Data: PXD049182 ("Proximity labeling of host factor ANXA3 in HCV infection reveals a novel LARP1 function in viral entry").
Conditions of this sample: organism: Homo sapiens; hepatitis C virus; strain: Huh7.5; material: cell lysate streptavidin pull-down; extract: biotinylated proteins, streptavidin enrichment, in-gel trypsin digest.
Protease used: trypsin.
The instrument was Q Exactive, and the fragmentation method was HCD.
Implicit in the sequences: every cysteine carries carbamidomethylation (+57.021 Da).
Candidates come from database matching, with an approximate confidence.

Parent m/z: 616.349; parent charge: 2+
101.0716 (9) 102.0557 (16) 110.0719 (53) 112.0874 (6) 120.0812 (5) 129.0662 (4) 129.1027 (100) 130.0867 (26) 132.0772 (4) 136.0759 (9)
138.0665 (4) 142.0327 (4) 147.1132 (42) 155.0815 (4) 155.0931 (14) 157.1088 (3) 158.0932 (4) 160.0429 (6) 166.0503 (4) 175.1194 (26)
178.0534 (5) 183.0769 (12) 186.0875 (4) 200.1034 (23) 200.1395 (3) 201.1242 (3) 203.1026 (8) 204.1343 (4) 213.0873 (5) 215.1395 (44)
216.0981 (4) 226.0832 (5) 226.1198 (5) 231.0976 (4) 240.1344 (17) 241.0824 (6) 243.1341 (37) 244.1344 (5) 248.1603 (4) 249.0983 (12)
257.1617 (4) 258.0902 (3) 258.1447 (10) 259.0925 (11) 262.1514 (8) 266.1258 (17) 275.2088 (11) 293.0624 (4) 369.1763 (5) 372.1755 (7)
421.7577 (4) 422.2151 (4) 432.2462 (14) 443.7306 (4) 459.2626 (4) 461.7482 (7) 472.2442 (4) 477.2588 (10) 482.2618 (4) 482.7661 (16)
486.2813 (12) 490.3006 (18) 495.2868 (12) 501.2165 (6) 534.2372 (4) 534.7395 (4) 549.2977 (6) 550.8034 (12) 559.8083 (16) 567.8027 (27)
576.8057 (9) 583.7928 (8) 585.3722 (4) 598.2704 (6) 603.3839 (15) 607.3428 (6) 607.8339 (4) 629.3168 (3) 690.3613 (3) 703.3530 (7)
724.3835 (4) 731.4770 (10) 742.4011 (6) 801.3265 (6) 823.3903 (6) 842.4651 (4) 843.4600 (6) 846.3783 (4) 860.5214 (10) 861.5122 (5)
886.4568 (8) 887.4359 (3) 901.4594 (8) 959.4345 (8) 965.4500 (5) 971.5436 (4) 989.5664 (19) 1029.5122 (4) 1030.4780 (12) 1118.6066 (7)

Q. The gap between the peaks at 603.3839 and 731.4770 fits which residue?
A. Here the gap is 128.0931, a match for lysine (K) with its residue mass of 128.0950.

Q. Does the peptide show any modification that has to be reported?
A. Modifications to report: none.

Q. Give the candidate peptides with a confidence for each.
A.
* LEEEKLSQKK - 99%

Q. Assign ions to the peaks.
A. {"immonium Q": 101.0716, "immonium E": 102.0557, "y1-18": 129.1027, "y1-17": 130.0867, "y1": 147.1132, "a2": 215.1395, "b2": 243.1341, "y2": 275.2088, "b3": 372.1755, "y7-18^2": 421.7577, "y8-18^2": 486.2813, "y4": 490.3006, "y8^2": 495.2868, "b4": 501.2165, "y9-18^2": 550.8034, "y9^2": 559.8083, "y5-18": 585.3722, "y5": 603.3839, "precursor-18^2": 607.3428, "precursor-17^2": 607.8339, "b5": 629.3168, "b6-18": 724.3835, "y6": 731.4770, "b6": 742.4011, "y7": 860.5214, "y8": 989.5664, "y9": 1118.6066}

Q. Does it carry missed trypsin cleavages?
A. 2 missed, following K5 and K9.

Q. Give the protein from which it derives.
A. Coatomer subunit beta (COPB1, P53618, Homo sapiens), residues 647 to 656.